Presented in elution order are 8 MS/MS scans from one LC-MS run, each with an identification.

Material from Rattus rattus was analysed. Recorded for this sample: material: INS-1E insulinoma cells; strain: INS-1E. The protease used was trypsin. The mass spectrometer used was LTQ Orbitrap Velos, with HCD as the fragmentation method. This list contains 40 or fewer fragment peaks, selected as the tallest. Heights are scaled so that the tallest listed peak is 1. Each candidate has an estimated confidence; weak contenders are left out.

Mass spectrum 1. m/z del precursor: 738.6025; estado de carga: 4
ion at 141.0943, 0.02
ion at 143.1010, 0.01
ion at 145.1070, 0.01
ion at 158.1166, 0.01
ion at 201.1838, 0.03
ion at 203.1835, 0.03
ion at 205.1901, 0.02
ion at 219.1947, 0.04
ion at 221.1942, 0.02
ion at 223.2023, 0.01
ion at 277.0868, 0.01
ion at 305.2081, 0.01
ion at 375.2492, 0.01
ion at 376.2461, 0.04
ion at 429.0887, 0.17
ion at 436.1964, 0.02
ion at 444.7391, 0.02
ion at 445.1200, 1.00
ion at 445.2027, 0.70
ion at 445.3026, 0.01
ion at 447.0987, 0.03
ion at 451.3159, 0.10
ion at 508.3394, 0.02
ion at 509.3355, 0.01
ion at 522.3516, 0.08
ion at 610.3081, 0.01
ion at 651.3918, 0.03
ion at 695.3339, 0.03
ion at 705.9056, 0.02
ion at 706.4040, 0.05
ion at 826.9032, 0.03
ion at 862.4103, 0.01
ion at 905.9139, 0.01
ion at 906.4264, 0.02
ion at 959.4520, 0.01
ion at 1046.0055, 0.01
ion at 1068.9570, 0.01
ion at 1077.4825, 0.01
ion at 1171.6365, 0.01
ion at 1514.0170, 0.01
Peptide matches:
- [iTRAQ8plex]-AM[Oxidation]SVTGEQREENASGNGDM[Oxidation]EAK[iTRAQ8plex] (very likely, 90%)
Calculated mass: 2950.3858 Da
Order not shown by the fragments: M2-S3, V4-N12, G15-D18
Ion assignments:
451.3159 y1+
522.3516 y2+
376.2461 b1+
651.3918 y3+
826.9032 b12++
906.4264 b14++ 13C
862.4103 b13++
305.2081 whole tag
905.9139 b14++
1068.9570 b18-NH3++
1077.4825 b18++
610.3081 b3+

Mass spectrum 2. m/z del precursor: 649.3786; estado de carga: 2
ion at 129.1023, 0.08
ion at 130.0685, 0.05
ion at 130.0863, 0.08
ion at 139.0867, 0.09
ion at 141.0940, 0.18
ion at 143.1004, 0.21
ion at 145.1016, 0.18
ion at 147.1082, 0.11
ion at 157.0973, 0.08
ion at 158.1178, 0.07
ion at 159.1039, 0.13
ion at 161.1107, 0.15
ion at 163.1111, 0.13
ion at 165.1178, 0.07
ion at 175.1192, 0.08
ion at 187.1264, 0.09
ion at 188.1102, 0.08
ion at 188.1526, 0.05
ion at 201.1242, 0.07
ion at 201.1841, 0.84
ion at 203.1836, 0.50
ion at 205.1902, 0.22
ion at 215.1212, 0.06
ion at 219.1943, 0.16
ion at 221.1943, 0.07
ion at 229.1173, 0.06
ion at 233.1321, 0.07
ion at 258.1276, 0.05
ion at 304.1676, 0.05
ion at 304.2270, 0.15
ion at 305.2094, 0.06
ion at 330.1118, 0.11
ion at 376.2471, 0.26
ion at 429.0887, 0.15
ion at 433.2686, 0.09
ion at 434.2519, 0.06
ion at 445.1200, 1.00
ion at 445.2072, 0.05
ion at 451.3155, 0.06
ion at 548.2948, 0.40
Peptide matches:
- [iTRAQ8plex]-AGDIDAK[iTRAQ8plex] (very likely, 90%)
Calculated mass: 1296.7499 Da
From protein: Neurochondrin (Ncdn, O35095)
Residues: 65-71
Order not shown by the fragments: I4-A6
Ion assignments:
548.2948 b3+
376.2471 b1+
433.2686 b2+
305.2094 whole tag
451.3155 y1+

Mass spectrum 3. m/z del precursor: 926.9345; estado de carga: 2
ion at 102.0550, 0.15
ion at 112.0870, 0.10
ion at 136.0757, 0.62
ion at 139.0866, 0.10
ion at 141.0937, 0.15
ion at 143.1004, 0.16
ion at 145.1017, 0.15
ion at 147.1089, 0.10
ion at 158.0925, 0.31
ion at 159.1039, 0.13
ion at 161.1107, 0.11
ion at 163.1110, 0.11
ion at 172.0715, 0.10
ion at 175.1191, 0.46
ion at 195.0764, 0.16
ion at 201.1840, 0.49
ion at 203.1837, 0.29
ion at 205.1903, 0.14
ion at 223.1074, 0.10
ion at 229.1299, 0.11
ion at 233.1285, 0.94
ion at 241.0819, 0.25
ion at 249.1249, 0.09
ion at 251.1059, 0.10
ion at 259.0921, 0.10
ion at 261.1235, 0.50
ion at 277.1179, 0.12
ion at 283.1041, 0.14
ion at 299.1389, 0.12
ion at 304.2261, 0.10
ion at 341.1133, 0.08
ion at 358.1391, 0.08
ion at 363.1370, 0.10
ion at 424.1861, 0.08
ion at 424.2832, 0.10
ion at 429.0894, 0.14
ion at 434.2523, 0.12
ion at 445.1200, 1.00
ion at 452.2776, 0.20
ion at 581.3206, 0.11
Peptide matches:
- [iTRAQ8plex]-FEEEGNPYYSSAR (very likely, 90%)
Calculated mass: 1851.8582 Da
From protein: Methylcrotonoyl-CoA carboxylase beta chain, mitochondrial (Mccc2, Q5XIT9)
Residues: 513-525
Order not shown by the fragments: E3-A12
Ion assignments:
136.0757 Y immonium
175.1191 y1+
158.0925 y1-NH3+
452.2776 b1+
102.0550 E immonium
229.1299 y2-NH3+
581.3206 b2+
112.0870 R-NH3 immonium
424.2832 a1+
424.1861 int(PYY)

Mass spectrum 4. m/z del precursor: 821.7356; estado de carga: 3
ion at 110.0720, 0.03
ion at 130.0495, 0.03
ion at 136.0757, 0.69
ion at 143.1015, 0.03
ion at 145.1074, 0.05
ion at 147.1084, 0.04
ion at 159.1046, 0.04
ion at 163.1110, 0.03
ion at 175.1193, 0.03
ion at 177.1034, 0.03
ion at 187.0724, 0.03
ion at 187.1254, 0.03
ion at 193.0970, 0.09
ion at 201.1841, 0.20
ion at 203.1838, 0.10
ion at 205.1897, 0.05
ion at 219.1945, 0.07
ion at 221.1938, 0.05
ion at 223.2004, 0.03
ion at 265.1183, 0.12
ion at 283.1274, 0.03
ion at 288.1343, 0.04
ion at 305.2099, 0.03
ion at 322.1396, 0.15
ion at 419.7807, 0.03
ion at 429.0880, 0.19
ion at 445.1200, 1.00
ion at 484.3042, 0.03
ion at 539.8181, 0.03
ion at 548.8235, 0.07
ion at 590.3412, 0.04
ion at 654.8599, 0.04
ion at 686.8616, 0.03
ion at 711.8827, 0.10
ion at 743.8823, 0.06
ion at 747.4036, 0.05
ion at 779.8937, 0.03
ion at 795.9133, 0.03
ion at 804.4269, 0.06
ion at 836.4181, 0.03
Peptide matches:
- [iTRAQ8plex]-TK[iTRAQ8plex]EEM[Oxidation]ENANFGFTGYT (very likely, 90%)
Calculated mass: 2462.1885 Da
Order not shown by the fragments: T1-K2, M5-E6, A8-N9, F10-G14, Y15-T16
Ion assignments:
136.0757 Y immonium
322.1396 y3-H2O+
265.1183 y2-H2O+
548.8235 b4++
743.8823 b7++
283.1274 y2+
305.2099 whole tag
484.3042 b3++
419.7807 b2++
836.4181 b9++
686.8616 b6++
539.8181 b4-H2O++

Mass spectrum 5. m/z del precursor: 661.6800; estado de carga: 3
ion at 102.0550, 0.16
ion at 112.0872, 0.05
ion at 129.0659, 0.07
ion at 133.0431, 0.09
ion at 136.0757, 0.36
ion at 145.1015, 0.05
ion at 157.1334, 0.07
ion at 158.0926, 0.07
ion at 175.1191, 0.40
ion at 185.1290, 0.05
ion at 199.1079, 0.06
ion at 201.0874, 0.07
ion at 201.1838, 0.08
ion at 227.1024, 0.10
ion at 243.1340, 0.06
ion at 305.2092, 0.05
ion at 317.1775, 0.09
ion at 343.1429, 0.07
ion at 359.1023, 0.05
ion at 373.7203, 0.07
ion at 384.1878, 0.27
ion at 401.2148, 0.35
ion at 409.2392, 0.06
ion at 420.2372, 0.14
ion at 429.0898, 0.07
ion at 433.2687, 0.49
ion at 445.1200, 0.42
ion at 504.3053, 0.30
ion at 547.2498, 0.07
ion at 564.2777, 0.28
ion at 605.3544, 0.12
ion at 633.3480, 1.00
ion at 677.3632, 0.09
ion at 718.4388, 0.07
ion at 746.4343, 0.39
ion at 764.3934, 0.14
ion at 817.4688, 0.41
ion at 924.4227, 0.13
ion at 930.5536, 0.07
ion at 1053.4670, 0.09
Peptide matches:
- [iTRAQ8plex]-QAEIAIEC[Carbamidomethyl]SIYPER (very likely, 90%)
Calculated mass: 1982.0086 Da
From protein: Phosphatidylinositol 4-kinase type 2-alpha (Pi4k2a, Q99M64)
Residues: 115-128
Order not shown by the fragments: P12-E13
Ion assignments:
633.3480 b3+
433.2687 b1+
817.4688 b5+
175.1191 y1+
746.4343 b4+
136.0757 Y immonium
401.2148 y3+
504.3053 b2+
564.2777 y4+
384.1878 y3-NH3+
102.0550 E immonium
764.3934 y6+
924.4227 y7+
605.3544 a3+
227.1024 int(PE)
1053.4670 y8+
133.0431 C(cam) immonium
677.3632 y5+
718.4388 a4+
157.1334 int(IA-CO)
201.0874 int(AE)
930.5536 b6+
547.2498 y4-NH3+
158.0926 y1-NH3+
199.1079 int(PE-CO)
243.1340 int(EI)
185.1290 int(IA)
112.0872 R-NH3 immonium
305.2092 whole tag

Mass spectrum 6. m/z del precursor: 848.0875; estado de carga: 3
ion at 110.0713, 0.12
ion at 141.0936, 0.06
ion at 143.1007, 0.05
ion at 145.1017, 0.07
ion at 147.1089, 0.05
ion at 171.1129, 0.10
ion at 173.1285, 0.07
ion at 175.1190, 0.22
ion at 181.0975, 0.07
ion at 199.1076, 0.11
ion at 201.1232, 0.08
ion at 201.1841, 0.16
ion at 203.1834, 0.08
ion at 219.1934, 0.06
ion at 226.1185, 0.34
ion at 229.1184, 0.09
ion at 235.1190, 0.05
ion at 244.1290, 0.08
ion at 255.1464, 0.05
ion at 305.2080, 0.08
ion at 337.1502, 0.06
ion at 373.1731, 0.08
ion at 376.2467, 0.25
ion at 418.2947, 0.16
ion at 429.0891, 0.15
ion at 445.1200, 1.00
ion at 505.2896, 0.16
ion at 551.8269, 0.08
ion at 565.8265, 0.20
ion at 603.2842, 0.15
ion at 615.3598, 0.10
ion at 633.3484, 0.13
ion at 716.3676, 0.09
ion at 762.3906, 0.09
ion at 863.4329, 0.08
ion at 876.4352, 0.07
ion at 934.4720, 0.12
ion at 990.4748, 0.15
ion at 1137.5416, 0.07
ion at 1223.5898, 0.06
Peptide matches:
- [iTRAQ8plex]-AEQENNFPTSSVAFLGQNER (near certain, 99%)
Calculated mass: 2541.2402 Da
Order not shown by the fragments: P8-V12, G16-E19
Ion assignments:
376.2467 b1+
175.1190 y1+
505.2896 b2+
990.4748 b6+
603.2842 y5+
633.3484 b3+
934.4720 y8+
716.3676 y6+
762.3906 b4+
373.1731 int(PTSS)
863.4329 y7+
305.2080 whole tag
1137.5416 b7+
876.4352 b5+

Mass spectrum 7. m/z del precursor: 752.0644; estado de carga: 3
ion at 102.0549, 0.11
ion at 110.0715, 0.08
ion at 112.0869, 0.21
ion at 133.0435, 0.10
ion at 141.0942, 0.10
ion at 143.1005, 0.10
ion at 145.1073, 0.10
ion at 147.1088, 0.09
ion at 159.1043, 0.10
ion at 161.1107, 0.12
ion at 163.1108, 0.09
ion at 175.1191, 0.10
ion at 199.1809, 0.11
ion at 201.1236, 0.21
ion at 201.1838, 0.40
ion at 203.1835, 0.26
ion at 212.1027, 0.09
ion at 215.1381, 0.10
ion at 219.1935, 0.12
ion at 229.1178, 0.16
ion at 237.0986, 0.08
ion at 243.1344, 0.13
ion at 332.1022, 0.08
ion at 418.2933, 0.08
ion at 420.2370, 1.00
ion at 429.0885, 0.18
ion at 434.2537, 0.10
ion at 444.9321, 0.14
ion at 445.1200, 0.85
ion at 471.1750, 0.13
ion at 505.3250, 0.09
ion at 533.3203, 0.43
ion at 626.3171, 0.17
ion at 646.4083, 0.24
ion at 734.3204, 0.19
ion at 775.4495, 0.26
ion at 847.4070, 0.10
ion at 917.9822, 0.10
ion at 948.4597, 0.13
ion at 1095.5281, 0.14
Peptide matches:
- [iTRAQ8plex]-DLLEIDRFTIC[Carbamidomethyl]GNRID (near certain, 99%)
Calculated mass: 2253.1730 Da
Order not shown by the fragments: I5-D6, C11-D16
Ion assignments:
420.2370 b1+
533.3203 b2+
775.4495 b4+
646.4083 b3+
112.0869 R-NH3 immonium
734.3204 y6+
626.3171 y10++
229.1178 y2-H2O+
1095.5281 y9+
948.4597 y8+
243.1344 int(LE)
102.0549 E immonium
917.9822 y15++
215.1381 int(TI)
133.0435 C(cam) immonium
847.4070 y7+
505.3250 a2+
332.1022 int(C[Carbamidomethyl]GN)

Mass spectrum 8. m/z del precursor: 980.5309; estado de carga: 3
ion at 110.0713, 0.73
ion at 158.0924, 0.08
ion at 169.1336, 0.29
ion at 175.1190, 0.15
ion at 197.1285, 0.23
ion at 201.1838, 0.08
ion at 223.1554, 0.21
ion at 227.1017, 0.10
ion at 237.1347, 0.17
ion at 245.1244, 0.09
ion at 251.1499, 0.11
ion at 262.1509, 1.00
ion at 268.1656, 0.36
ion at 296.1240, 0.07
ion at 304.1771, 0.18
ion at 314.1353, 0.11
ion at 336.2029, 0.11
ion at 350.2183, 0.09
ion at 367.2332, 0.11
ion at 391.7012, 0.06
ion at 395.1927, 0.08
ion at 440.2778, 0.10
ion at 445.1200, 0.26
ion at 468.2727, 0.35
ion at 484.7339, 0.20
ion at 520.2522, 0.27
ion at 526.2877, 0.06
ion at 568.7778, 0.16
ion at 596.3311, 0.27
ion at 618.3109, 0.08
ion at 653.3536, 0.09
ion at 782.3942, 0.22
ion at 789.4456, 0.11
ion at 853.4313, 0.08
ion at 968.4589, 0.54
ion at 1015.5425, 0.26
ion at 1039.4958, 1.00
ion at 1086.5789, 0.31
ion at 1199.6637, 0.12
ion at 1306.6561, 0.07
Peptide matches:
- [iTRAQ8plex]-YQGEADAPVAVVVHIAPESVLIDSR (near certain, 99%)
Calculated mass: 2938.5707 Da
From protein: Zinc phosphodiesterase ELAC protein 2 (Elac2, Q8CGS5)
Residues: 328-352
Order not shown by the fragments: P8-A10, V11-H14, P17-E18, S19-D23
Ion assignments:
1039.4958 b7+
262.1509 y2+
110.0713 H immonium
968.4589 b6+
268.1656 int(APV)
468.2727 b1+
1086.5789 y10+
169.1336 int(PV-CO)
596.3311 b2+
1015.5425 y9+
197.1285 int(PV)
782.3942 b4+
223.1554 int(HI-CO)
237.1347 int(VH)
175.1190 y1+
1199.6637 y11+
789.4456 y7+
251.1499 int(HI)
367.2332 int(PVAV)
314.1353 int(PES)
336.2029 int(VVH)
440.2778 a1+
227.1017 int(PE)
350.2183 int(VHI)
653.3536 b3+
245.1244 y2-NH3+
158.0924 y1-NH3+
853.4313 b5+
296.1240 int(PES-H2O)
1306.6561 b10+
526.2877 int(PESVL)